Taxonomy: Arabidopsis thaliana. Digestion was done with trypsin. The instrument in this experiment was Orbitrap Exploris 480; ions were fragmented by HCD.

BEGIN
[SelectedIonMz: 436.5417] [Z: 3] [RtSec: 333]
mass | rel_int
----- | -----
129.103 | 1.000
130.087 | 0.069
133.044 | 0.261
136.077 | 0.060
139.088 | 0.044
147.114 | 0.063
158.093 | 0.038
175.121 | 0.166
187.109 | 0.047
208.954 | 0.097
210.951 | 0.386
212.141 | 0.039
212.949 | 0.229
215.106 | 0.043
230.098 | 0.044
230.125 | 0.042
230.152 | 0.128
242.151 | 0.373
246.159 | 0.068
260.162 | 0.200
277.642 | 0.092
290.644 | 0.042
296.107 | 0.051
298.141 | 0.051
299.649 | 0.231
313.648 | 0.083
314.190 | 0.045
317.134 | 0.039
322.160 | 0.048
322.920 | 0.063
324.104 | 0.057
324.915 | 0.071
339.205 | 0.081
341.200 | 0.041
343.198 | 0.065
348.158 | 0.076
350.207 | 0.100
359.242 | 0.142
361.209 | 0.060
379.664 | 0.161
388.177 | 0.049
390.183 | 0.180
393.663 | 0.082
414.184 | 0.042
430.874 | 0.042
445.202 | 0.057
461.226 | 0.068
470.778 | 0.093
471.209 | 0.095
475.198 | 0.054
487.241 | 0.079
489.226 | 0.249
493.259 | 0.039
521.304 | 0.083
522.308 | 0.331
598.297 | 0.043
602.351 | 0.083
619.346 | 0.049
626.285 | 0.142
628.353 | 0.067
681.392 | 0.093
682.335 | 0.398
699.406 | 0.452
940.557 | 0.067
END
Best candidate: RC(+57.02)ATHC(+57.02)YIAR
ID confidence: 0.99
Other possibilities: none in contention
Calculated mass: 1306.6023 Da; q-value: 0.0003; Residues the ladder does not order: R1-C2
Annotated peaks:
mz,ion
133.044,C(cam) immonium
136.077,Y immonium
158.093,y1-NH3
175.121,y1
246.159,y2
313.648,b5^2
317.134,b2
359.242,y3
388.177,b3
393.663,b6^2
430.874,prec-NH3^3
471.209,b4-H2O
475.198,b7^2
487.241,y8-H2O^2
489.226,b4
522.308,y4
626.285,b5
682.335,y5